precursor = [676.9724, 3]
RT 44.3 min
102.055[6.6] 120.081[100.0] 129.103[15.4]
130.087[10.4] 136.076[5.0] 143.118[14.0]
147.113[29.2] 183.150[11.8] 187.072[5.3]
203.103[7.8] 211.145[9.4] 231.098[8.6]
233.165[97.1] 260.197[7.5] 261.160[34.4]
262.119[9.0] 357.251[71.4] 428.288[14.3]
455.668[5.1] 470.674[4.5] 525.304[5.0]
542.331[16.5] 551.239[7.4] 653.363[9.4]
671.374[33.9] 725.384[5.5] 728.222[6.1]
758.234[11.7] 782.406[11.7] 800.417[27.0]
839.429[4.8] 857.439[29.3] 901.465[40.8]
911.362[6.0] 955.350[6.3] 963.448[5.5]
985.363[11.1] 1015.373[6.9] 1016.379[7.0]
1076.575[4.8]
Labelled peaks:
- imm. E, 102.055
- imm. F, 120.081
- y1-H2O, 129.103
- y1-NH3, 130.087
- y1, 147.113
- int. PL-CO, 183.150
- int. TE-CO, 203.103
- int. PL, 211.145
- int. TE, 231.098
- a2, 233.165
- y2, 260.197
- b2, 261.160
- int. FN, 262.119
- y3, 357.251
- y4, 428.288
- y5-NH3, 525.304
- y5, 542.331
- y6-H2O, 653.363
- y6, 671.374
- b7, 758.234
- y7-H2O, 782.406
- y7, 800.417
- y8, 901.465
- b10, 1015.373
- b10 isotope, 1016.379
Likeliest peptide: IFNSGADLSGITEENAPLK with an iron(III) ion in place of three protons (+52.911 Da); the site is not settled
ID confidence: 90%
Protein's organism: Mus musculus | Neutral mass: 2027.895 Da

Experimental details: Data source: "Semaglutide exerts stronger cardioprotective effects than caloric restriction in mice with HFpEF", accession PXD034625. Organism: Mus musculus. The proteins had been digested by trypsin. Fragmented using HCD.